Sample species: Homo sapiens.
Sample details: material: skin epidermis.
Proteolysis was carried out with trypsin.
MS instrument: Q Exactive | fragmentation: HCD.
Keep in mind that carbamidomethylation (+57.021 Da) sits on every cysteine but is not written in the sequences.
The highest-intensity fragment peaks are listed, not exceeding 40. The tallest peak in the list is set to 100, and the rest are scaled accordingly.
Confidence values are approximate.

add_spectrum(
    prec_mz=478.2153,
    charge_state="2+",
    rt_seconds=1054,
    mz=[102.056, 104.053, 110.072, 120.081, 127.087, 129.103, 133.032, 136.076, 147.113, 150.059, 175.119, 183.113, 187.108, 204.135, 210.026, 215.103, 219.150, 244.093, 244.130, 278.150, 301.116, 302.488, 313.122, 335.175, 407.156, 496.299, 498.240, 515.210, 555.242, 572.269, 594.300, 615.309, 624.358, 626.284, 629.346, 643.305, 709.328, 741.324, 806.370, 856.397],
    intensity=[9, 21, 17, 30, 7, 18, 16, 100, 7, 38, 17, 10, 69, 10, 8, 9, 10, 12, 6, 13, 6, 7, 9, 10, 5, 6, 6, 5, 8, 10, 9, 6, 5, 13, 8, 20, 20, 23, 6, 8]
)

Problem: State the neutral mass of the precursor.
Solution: In daltons, 954.416, from (m/z − 1.00728) × 2.

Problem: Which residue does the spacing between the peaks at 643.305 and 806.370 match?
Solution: Subtraction gives 163.065, which matches the residue mass of tyrosine (Y) (163.063).

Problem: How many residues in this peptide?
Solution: It contains 8 residues.

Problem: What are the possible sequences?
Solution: KDVDNAYM 0.98

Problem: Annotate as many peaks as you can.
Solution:
ion	m/z
imm M	104.053
imm Y	136.076
y1	150.059
b2	244.130
DNA internal	301.116
y2	313.122
b5-NH3	555.242
b5	572.269
a6	615.309
b6-NH3	626.284
b6	643.305
b7	806.370

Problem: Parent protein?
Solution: Keratin, type II cytoskeletal 2 epidermal (KRT2, P35908), residues 287 to 294.

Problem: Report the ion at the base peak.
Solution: You are looking at imm Y at m/z 136.076, which corresponds to the immonium ion of tyrosine.